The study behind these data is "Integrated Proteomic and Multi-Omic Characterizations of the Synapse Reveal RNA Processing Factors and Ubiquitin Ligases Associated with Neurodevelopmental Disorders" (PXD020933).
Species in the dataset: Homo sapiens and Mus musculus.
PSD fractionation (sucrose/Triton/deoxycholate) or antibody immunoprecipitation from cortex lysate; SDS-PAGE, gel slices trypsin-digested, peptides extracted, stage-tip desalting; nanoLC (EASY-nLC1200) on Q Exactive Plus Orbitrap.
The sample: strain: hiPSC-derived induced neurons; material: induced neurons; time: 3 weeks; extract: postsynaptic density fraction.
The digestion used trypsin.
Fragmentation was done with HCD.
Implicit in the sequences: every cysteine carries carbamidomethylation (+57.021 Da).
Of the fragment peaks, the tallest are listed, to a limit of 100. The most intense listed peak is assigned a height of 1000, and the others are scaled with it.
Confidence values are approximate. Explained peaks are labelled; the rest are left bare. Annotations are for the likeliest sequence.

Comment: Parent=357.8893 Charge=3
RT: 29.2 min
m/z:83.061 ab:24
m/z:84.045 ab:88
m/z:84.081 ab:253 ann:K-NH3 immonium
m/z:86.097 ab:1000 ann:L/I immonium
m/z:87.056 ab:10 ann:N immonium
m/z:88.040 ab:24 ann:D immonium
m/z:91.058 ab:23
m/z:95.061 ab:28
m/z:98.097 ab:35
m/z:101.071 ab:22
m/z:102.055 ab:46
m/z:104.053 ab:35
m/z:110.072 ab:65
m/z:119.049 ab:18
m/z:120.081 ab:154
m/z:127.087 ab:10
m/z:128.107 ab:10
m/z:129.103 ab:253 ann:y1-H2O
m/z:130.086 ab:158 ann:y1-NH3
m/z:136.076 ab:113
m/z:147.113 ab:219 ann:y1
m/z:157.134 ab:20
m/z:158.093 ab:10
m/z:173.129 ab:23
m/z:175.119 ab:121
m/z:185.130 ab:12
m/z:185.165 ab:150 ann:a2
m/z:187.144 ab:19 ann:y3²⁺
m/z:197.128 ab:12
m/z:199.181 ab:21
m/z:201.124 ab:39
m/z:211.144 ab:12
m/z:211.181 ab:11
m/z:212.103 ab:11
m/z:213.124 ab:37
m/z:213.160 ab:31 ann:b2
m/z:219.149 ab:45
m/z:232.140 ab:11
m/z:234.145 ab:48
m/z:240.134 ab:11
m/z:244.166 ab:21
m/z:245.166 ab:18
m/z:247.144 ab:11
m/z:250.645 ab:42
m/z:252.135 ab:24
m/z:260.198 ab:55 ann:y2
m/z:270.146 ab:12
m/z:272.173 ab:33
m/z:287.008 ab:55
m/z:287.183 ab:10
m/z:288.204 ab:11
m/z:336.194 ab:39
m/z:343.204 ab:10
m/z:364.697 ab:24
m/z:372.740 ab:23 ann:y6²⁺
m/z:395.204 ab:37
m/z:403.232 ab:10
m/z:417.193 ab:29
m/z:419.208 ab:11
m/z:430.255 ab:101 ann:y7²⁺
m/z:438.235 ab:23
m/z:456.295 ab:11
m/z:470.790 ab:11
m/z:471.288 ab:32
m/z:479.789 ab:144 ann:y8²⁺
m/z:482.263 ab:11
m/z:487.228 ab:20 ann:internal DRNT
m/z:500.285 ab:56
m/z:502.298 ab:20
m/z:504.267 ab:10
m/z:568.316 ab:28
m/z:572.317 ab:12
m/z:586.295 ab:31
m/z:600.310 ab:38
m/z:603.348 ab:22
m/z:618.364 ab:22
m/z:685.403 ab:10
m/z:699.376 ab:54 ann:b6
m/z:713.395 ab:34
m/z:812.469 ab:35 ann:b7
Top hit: LVDRNTLLK
Estimated confidence: very high
Modifications: none
Calculated mass: 1070.6448 Da
Error: +1.2 ppm
From protein: Cysteine--tRNA ligase, cytoplasmic (CARS1, P49589)
Location: 641-649
Precursor neutral mass: 1070.646 Da